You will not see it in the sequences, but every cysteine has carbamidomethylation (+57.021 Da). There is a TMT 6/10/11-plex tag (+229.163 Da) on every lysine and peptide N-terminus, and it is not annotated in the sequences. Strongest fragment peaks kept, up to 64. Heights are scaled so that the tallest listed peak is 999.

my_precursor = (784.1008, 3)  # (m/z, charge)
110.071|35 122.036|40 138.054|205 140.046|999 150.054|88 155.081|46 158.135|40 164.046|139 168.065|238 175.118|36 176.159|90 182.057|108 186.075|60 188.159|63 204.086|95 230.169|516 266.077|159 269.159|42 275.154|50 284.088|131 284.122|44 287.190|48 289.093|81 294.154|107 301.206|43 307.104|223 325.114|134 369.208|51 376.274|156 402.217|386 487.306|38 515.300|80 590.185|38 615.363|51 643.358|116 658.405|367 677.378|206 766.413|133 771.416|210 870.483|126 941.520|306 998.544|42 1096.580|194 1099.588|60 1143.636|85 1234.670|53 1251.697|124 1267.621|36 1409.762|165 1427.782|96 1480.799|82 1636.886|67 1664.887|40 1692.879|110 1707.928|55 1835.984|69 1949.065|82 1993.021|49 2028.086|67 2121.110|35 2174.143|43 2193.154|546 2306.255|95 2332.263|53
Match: GDLGAAGVAGTPGRPGEPGQK [secure, 99%]
Modified residues: only the fixed ones
Molecular formula: C95[13C]8H170N28[15N]2O32
Calculated mass: 2349.2807 Da
Precursor error: -0.0 ppm
Intensity explained: 41%
Source protein: Uncharacterized protein (NEMVEDRAFT_v1g205488, A7S1U6)
Residues: 424-444
Taxon: Nematostella vectensis
Measured neutral mass: 2349.281 Da
Order not fixed by the main ion series: G4-A5, P12-R14, P15-E17, P18-Q20
Peaks accounted for: 376.274 y1 +K | 658.405 y4 +PGQ | 1251.697 y10 | 1480.799 y13 +AGT | 1636.886 y15 +GV | 1707.928 y16 +A | 1835.984 y18 +GA | 1949.065 y19 +L | 287.190 b1 +G | 402.217 b2 +D | 515.300 b3 +L | 643.358 b5 +GA | 771.416 b7 +AG | 870.483 b8 +V | 941.520 b9 +A | 998.544 b10 +G | 1099.588 b11 +T | 1409.762 b14 +PGR | 1692.879 b17 +PGE | 1234.670 y10-NH3 | 487.306 a3 | 615.363 a5 | 1664.887 a17 | 284.122 PGE internal | 230.169 intact tag

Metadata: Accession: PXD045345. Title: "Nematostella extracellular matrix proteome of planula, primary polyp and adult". The sample under study is from Nematostella vectensis. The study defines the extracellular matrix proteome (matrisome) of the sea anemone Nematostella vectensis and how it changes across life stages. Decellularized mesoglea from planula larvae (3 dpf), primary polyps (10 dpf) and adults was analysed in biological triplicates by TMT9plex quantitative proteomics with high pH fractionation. Conditions of this sample: material: decellularized mesoglea (extracellular matrix). Protease: trypsin. Acquisition was done on Q Exactive.